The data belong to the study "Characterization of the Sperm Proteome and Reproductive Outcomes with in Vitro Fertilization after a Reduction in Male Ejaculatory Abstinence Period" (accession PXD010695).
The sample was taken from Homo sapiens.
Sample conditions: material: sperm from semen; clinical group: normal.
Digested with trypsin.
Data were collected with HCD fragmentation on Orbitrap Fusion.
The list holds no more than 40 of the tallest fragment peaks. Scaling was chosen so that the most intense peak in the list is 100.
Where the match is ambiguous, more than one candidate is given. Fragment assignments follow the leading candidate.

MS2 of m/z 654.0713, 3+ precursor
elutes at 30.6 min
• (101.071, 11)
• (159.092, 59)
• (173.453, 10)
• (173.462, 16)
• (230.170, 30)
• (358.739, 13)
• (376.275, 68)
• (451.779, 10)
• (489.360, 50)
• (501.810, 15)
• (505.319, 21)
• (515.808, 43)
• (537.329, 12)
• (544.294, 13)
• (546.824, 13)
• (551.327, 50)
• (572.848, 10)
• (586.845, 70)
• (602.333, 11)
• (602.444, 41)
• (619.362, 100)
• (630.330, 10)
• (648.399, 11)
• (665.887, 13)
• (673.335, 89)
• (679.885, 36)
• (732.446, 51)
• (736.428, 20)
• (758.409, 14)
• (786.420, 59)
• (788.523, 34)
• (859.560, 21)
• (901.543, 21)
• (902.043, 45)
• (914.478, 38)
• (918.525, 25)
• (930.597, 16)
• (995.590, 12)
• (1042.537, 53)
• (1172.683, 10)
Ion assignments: 376.275 is y(1) +K[+229.1629], 489.360 is y(2) +L, 602.444 is y(3) +L, 788.523 is y(4) +W, 859.560 is y(5) +A, 930.597 is y(6) +A, 358.739 is b(2)++ +[+229.1629]-K[+229.1629]E, 451.779 is b(3)++ +W, 515.808 is b(4)++ +Q, 551.327 is b(5)++ +A, 1172.683 is b(6) +A, 586.845 is b(6)++, 679.885 is b(7)++ +W, 736.428 is b(8)++ +L, 648.399 is prec-NH3+++, 101.071 is immonium Q, 159.092 is immonium W, 230.170 is whole tag
Suggested sequence: [+229.1629]-K[+229.1629]EWQAAWLLK[+229.1629]
P(correct): 99%
Modified residues: a TMT 6/10/11-plex tag on the N-terminus, a TMT 6/10/11-plex tag on K1 and a TMT 6/10/11-plex tag on K10 | Calculated monoisotopic mass: 1959.1914 Da | Matched intensity: 48% | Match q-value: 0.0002
Probably co-isolated: [+229.1629]-EANELQQWINEK[+229.1629] [z=3] - 505.319 is y(2), 544.294 is b(3), 619.362 is y(3), 673.335 is b(4), 732.446 is y(4), 786.420 is b(5), 914.478 is b(6), 918.525 is y(5), 1042.537 is b(7)